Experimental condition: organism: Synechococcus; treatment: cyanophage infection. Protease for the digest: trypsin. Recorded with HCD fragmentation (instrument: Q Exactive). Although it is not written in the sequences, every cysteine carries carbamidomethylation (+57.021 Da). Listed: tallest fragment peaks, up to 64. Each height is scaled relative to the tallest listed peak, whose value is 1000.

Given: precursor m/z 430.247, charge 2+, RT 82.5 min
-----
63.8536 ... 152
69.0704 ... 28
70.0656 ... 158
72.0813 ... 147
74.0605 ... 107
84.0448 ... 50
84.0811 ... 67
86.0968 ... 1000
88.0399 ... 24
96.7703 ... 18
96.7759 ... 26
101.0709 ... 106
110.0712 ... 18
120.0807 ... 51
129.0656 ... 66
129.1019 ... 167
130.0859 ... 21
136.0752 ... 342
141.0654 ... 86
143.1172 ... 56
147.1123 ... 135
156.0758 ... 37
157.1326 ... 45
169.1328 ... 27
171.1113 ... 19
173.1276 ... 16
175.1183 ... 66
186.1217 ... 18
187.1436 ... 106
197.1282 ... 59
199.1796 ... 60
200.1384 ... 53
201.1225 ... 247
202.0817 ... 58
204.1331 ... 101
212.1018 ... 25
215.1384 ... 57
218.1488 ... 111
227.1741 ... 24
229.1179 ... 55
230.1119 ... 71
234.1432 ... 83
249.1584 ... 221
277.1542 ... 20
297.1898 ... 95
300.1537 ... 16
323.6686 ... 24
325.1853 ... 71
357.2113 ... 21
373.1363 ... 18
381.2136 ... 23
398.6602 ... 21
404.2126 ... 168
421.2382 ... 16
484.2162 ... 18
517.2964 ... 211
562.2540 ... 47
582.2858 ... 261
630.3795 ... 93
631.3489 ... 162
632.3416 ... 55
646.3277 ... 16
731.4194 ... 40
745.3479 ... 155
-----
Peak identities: 147.1123 [y1 +K]; 218.1488 [y2 +A]; 404.2126 [y4 +GE]; 517.2964 [y5 +I]; 630.3795 [y6 +L]; 129.0656 [b2 +GA]; 230.1119 [b3 +T]; 129.1019 [y1-H2O]; 130.0859 [y1-NH3]; 200.1384 [y2-H2O]; 201.1225 [y2-NH3]; 357.2113 [y7-H2O 2+]; 212.1018 [b3-H2O]; 325.1853 [b4-H2O]; 101.0709 [a2]; 421.2382 [parent-H2O 2+]; 143.1172 [internal IG-CO]; 171.1113 [internal IG]; 187.1436 [internal TL-CO]; 197.1282 [internal TL-H2O]; 199.1796 [internal LI-CO]; 215.1384 [internal TL]; 227.1741 [internal LI]; 300.1537 [internal IGE]; 74.0605 [imm T]; 84.0448 [imm E-H2O]; 84.0811 [imm K-NH3]; 86.0968 [imm L/I]
Best hit: GATLIGEAK
ID confidence: high, 99%
Modified residues: none
Chemical formula: C37H66N10O13
Theoretical neutral mass: 858.4811 Da
Share of listed intensity explained: 54%
Cleavages seen: 6 of 8
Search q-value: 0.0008
Order taken from the database: G1-A2, G6-E7